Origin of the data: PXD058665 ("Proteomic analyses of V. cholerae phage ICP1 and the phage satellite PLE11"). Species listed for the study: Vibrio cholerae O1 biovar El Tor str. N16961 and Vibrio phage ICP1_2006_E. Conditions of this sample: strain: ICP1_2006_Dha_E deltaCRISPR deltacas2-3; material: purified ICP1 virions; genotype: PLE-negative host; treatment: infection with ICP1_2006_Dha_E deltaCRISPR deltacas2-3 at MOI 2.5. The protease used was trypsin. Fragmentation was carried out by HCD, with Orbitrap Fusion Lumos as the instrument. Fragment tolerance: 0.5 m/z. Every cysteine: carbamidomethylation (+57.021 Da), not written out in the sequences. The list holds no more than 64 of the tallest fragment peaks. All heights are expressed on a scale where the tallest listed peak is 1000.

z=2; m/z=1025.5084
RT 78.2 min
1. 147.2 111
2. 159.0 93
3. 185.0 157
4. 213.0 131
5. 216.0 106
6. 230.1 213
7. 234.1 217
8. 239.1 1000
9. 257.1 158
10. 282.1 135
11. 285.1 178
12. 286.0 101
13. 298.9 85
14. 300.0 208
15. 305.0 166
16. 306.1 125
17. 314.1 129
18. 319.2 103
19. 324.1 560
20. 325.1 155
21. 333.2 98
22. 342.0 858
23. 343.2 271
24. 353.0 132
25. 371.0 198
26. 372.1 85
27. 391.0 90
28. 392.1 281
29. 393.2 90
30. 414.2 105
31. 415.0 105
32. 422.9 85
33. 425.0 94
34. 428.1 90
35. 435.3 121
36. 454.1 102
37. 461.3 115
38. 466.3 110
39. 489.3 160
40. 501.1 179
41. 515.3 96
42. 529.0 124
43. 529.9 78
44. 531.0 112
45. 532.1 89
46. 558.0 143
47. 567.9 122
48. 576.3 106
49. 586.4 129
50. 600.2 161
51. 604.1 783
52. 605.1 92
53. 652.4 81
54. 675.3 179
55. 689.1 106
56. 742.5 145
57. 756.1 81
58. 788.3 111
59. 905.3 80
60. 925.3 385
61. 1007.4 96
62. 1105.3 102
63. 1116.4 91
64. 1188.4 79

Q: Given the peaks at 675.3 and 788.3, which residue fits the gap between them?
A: The peaks are 113.0 apart, matching leucine or isoleucine (L/I) with residue mass 113.1.

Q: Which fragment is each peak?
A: y1 at 147.2, y2 at 234.1, y3 at 305.0, y4 at 392.1, y6 at 604.1, y7 at 675.3, y8 at 788.3, b3 at 342.0, b4 at 489.3, b5 at 576.3, b6 at 689.1, b8 at 905.3, y2-H2O at 216.0, b3-H2O at 324.1, b5-H2O at 558.0, b10-H2O at 1116.4, a3 at 314.1, a4 at 461.3, y4+i at 393.2, y6+i at 605.1

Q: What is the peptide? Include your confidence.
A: {"GFHFSLDTTQQLAPDSASK": 0.99}

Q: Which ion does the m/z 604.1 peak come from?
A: Peak m/z 604.1 -> y6: the last 6 residues (PDSASK), charge 1+.

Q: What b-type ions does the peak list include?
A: b3, b4, b5, b6 and b8.

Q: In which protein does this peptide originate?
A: Uncharacterized protein ORF76 (ORF76, F1D198, Vibrio phage), residues 72 to 90.

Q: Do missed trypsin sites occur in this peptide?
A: It has none.